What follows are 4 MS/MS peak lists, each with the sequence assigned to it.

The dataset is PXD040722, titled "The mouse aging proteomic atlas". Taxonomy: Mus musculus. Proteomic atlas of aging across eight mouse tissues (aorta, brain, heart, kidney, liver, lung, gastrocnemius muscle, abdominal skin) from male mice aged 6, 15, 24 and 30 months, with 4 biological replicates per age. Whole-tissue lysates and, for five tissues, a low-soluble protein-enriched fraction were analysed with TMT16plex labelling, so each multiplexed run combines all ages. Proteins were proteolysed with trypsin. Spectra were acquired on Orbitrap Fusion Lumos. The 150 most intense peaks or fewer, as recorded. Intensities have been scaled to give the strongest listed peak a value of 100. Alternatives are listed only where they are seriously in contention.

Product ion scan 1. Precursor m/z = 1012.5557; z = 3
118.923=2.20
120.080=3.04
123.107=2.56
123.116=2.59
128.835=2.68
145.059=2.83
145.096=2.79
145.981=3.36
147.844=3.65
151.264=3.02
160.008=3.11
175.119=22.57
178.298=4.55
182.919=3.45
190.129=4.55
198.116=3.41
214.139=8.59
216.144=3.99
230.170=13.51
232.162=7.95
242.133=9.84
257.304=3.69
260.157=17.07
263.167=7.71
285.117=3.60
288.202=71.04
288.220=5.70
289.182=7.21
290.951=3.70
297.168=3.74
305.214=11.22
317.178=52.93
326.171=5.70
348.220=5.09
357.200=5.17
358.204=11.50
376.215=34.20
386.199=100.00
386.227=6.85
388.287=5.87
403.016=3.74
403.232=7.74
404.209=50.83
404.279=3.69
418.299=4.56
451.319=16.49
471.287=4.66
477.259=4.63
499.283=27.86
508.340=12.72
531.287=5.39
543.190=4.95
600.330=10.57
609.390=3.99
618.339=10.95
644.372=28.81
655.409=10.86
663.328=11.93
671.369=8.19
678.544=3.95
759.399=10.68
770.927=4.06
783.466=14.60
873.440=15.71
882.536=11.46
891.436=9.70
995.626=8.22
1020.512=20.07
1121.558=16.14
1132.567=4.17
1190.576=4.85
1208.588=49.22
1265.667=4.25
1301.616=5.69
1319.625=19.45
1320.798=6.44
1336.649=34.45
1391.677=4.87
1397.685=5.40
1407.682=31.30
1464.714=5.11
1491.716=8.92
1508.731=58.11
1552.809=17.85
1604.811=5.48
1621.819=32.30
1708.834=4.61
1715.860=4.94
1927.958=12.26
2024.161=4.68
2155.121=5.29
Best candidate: [TMTpro]-GDADIDK[TMTpro]NDYPDLLVGAFGK[TMTpro] 90%
Share of listed intensity explained: 14%
Bonds covered: 12 of 19
Species: Mus musculus
Precursor neutral mass: 3034.645 Da
Stretches of unproven order: G1-D2, A3-D4, I5-D6, K7-D9, P11-D12, G16-A17
Identified fragments: y1 451.319, y2 508.340, y3 655.409, y5 783.466, y6 882.536, y7 995.626, y10 1320.798, b2 477.259, b4 663.328, b6 891.436, b9 1552.809, b10 1715.860, b12 1927.958, imm F 120.080, intact tag 305.214

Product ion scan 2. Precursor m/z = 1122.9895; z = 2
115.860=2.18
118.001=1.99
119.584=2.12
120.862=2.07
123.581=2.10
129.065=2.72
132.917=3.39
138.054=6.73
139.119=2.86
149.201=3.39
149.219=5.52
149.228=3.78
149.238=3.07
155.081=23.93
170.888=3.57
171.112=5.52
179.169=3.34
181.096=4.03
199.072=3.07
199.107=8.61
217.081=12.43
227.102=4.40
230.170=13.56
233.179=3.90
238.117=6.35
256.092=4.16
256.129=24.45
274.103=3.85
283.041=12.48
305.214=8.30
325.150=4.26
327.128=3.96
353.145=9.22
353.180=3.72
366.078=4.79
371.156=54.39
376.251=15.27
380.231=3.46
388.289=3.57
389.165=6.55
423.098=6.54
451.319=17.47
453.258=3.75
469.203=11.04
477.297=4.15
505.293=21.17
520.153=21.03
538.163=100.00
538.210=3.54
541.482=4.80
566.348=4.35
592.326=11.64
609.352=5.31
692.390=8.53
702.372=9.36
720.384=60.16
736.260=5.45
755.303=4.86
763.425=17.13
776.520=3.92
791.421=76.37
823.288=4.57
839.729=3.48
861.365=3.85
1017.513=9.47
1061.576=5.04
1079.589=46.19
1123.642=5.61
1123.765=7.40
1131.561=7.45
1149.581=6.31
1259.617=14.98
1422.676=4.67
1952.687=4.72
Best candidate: [+304.2071]-AESQAPENQYSPTPGTDC[+45.9877] 90%
Species: Mus musculus
Precursor neutral mass: 2243.964 Da
Identified fragments: y2 283.041, y5 538.163, y7 736.260, y8 823.288, b1 376.251, b2 505.293, b3 592.326, b4 720.384, b5 791.421, b7 1017.513, b8 1131.561, b9 1259.617, b10 1422.676, y3-18 366.078, y4-18 423.098, y5-18 520.153, b4-18 702.372, a2 477.297, a4 692.390, a5 763.425, internal-PG 155.081, internal-PT-28 171.112, internal-PT-18 181.096, internal-ES-18 199.072, internal-PT 199.107, internal-ES 217.081, internal-PE 227.102, internal-TPG-18 238.117, internal-GTD-18 256.092, internal-TPG 256.129, internal-GTD 274.103, internal-PTPG 353.180, internal-PGTD 371.156, internal-PENQ 469.203, intact tag 305.214

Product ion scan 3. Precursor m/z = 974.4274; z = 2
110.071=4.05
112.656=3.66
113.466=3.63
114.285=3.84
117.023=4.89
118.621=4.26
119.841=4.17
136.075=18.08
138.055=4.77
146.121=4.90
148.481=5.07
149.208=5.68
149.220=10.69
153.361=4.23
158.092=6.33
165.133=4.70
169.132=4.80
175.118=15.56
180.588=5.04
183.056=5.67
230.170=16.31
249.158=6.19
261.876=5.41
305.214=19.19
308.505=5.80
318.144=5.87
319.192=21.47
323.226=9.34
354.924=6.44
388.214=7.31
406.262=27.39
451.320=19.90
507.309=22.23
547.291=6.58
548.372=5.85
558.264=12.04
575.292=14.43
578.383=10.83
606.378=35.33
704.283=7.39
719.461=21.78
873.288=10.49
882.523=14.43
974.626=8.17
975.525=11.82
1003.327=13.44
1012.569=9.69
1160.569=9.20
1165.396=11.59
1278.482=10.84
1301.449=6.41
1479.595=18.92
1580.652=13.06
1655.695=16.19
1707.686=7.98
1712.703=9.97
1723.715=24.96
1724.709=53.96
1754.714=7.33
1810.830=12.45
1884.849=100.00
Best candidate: [+304.2071]-TTVLYEC[+45.9877]C[+45.9877]PGYM[+15.9949]R 90%
Species: Mus musculus
Precursor neutral mass: 1946.840 Da
Identified fragments: y1 175.118, b1 406.262, b2 507.309, b3 606.378, b4 719.461, b5 882.523, b7 1160.569, y1-17 158.092, y5-64 575.292, y7-64 873.288, y9-64 1165.396, y10-64 1278.482, a3 578.383, internal-PGY 318.144, imm Y 136.075, intact tag 305.214

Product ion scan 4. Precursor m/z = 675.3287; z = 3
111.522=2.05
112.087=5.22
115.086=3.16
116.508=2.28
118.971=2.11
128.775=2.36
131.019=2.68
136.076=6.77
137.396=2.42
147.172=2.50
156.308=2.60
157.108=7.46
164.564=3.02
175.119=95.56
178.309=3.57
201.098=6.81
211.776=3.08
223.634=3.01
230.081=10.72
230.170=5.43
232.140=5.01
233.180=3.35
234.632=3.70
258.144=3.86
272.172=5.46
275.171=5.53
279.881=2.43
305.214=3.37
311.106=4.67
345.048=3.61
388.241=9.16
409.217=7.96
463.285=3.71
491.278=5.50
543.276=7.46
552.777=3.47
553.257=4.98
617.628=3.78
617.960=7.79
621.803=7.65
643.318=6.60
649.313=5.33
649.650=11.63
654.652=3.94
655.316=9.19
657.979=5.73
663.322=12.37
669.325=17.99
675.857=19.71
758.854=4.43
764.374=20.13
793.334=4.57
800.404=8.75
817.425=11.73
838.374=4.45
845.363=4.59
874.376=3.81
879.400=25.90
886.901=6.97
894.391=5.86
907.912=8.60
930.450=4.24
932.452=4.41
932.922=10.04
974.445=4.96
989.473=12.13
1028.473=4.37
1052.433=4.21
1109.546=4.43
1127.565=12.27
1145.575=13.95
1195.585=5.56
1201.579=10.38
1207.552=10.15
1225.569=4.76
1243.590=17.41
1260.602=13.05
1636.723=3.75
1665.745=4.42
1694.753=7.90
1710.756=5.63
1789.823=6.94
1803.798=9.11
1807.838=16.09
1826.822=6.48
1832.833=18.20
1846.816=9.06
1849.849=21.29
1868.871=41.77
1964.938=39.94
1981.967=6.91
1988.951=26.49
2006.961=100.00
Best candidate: [TMTpro]-GETGDDGRDGVGSEGRR 90%
Share of listed intensity explained: 35%
Bonds covered: 7 of 16
Species: Mus musculus
Precursor neutral mass: 2022.964 Da
Stretches of unproven order: G1-E2, T3-D5, G7-R8, G10-E14, G15-R16
Identified fragments: y1 175.119, y3 388.241, y8 817.425, y8^2 409.217, y9 932.452, y11 1145.575, y12 1260.602, b2 491.278, b5 764.374, b6 879.400, b9 1207.552, b14 1636.723, b16 1849.849, y1-18 157.108, y8-17 800.404, y11-18 1127.565, y12-18^2 621.803, b15-18^2 838.374, b16-17 1832.833, a2 463.285, precursor-18^3 669.325, imm R-17 112.087, intact tag 305.214